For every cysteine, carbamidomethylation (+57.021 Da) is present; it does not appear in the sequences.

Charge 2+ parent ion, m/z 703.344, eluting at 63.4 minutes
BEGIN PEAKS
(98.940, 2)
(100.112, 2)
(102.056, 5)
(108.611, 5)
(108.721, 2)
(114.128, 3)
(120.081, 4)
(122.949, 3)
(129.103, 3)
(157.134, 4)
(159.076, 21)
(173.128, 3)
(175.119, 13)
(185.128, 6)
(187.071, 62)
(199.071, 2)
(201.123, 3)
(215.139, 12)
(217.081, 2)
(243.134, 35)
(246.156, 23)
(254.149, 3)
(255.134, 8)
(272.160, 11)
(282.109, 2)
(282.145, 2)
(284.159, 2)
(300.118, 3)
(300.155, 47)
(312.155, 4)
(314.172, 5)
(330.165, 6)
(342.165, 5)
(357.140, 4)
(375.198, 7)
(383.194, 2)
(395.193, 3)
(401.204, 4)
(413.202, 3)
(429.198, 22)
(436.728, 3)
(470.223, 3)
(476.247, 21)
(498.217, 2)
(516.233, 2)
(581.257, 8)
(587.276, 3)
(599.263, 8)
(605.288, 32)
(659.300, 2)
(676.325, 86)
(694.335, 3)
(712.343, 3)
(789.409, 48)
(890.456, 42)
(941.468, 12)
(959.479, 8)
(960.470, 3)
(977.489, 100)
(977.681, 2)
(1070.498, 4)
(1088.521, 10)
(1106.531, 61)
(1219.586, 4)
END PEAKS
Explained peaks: y1 +R 175.119, y2 +A 246.156, y3 +E 375.198, y4 +T 476.247, y5 +E 605.288, y6 +A 676.325, y7 +L 789.409, y8 +T 890.456, y9 +S 977.489, y10 +E 1106.531, b2 +DA 187.071, b3 +L 300.155, b4 +E 429.198, b5 +S 516.233, y5-H2O 587.276, y6-NH3 659.300, y8-H2O++ 436.728, y9-H2O 959.479, y9-NH3 960.470, y10-H2O 1088.521, b3-H2O 282.145, b5-H2O 498.217, b6-H2O 599.263, a2 159.076, a3 272.160, a4 401.204, prec-H2O++ 694.335, int(AL-CO) 157.134, int(AL) 185.128, int(ES-H2O) 199.071, int(TL) 215.139, int(ES) 217.081, int(LE) 243.134, int(LES-H2O) 312.155, int(ALE) 314.172, int(LES) 330.165, imm E 102.056
Peptide call: DALESTLAETEAR - confident, 99%
Formula: C57H96N16O25 | Cleavages seen: 11 of 12 | Protein: Keratin, type I cuticular Ha5 (KRT35, Q92764) | Residues: 335-347 | Protein's organism: Homo sapiens | Order not fixed by the main ion series: D1-A2

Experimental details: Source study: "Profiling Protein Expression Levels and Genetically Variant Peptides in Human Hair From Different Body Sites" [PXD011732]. Source species: Homo sapiens. The peptides come from proteins digested with trypsin. Instrument: Q Exactive (fragmentation by HCD).